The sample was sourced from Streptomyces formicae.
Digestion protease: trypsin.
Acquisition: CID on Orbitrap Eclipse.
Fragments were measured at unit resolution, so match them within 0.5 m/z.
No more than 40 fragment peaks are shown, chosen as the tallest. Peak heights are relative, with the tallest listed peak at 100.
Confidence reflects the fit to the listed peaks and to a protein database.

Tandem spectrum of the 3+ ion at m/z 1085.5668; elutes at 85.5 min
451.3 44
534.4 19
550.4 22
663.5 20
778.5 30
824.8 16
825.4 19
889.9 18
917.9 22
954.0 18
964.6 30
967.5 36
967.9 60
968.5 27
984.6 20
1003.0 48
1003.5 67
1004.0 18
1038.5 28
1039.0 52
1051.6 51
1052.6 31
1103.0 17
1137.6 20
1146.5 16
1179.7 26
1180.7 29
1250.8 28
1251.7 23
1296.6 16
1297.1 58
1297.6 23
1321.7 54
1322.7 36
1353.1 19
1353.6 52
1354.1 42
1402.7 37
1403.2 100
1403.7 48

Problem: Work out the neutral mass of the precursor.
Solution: 3253.679 Da, calculated as (m/z − 1.00728) × 3.

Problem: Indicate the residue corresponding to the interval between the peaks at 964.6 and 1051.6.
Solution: The gap equals 87.0 and corresponds to serine (S), which has a residue mass of 87.0.

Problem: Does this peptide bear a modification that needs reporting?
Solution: Yes. Modification(s): a TMTpro tag on the N-terminus and a TMTpro tag on K25.

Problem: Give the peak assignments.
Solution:
451.3 → y1
550.4 → y2
663.5 → y3
778.5 → y4
825.4 → b13^2
889.9 → b14^2
917.9 → b15^2
964.6 → y5
967.9 → b16^2
984.6 → b7
1003.0 → b17^2
1038.5 → b18^2
1051.6 → y6
1052.6 → y6+i
1103.0 → b19^2
1146.5 → b20^2
1179.7 → y7
1180.7 → b9-18
1250.8 → y8
1251.7 → y8+i
1297.1 → b22^2
1321.7 → y9
1322.7 → y9+i
1353.6 → b23^2
1402.7 → b24^2

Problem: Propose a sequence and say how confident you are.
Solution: [+304.2071]-TAEHGLATIGYDDEGVAAQSWDLVK[+304.2071]
How sure: 99%

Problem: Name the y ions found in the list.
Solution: y1, y2, y3, y4, y5, y6, y7, y8 and y9.

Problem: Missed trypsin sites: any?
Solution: It has none.